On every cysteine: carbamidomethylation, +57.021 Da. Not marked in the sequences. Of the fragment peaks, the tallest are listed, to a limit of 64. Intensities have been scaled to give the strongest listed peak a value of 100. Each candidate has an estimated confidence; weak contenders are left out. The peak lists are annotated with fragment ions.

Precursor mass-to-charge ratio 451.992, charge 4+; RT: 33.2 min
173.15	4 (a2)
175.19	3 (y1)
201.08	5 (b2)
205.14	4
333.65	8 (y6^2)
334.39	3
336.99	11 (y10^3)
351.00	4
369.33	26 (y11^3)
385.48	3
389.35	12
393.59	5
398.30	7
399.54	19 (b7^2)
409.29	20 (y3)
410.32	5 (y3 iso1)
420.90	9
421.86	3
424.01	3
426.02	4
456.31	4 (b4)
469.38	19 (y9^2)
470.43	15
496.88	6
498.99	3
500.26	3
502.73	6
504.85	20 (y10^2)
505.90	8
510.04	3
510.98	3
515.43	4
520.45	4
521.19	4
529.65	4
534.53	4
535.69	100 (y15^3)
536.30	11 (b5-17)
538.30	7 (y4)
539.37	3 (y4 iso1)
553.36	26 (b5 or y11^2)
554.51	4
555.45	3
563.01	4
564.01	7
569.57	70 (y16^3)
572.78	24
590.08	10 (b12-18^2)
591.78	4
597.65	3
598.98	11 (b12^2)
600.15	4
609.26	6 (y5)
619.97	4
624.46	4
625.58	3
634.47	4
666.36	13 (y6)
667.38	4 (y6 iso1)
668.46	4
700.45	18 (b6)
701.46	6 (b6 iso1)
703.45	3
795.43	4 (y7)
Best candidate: VTVRPFPAAAEGAEPHR, 0.99
Modified residues: none | Monoisotopic mass: 1803.9380 Da | Matched intensity: 69% | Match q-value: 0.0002 | Taxon: Gallus gallus | Residues whose order the peaks leave open: V3-R4, P5-F6, P15-H16

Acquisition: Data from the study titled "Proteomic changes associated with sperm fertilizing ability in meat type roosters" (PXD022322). The sample comes from Gallus gallus. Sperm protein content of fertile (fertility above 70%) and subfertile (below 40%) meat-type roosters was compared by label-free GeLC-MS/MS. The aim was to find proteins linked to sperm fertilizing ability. Experimental condition: material: spermatozoa. The digesting enzyme was trypsin. Analysis was carried out on LTQ Orbitrap Velos. Fragment tolerance: 0.5 m/z.